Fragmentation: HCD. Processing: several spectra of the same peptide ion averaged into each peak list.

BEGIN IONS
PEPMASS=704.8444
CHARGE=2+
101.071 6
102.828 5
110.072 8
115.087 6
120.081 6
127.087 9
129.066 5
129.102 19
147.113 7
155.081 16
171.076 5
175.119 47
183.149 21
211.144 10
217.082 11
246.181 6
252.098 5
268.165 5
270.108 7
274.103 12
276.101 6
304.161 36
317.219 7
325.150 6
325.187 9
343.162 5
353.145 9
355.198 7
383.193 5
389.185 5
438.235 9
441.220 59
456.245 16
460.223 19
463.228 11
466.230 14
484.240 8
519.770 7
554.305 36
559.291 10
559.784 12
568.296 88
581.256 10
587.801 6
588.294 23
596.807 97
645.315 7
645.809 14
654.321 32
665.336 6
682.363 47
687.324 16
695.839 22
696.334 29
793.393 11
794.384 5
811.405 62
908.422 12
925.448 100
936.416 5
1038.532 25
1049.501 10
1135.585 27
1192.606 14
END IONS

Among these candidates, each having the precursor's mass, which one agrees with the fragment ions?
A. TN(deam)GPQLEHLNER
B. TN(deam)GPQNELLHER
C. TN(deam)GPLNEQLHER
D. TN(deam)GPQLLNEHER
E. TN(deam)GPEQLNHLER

C, TN(deam)GPLNEQLHER.

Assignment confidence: very strong, 99%
Fragment annotation:
  925.448 y7
  596.807 y10(2+)
  568.296 y9(2+)
  811.405 y6
  441.220 y3
  682.363 y5
  175.119 y1
  304.161 y2
  554.305 y4
  654.321 y11(2+)
  696.334 prec-17(2+)
  1135.585 y9
  1038.532 y8
  588.294 y10-17(2+)
  695.839 prec-18(2+)
  183.149 internal-PL-28
  155.081 internal-GP
  456.245 a5
  1192.606 y10
  645.809 y11-17(2+)
  466.230 b5-18
  559.784 y9-17(2+)
  274.103 b3
  908.422 y7-17
  217.082 b2
  793.393 y6-18
  463.228 y7(2+)
  211.144 internal-PL
  581.256 b6-17
  559.291 y9-18(2+)
  353.145 b4-18
  127.087 internal-GP-28
  325.187 internal-PLN
  484.240 b5
  110.072 immonium H
  270.108 internal-N(deam)GP
  645.315 y11-18(2+)
  519.770 y8(2+)
  587.801 y10-18(2+)
  665.336 y5-17
  101.071 immonium Q
  794.384 y6-17
  268.165 internal-GPL
  383.193 internal-N(deam)GPL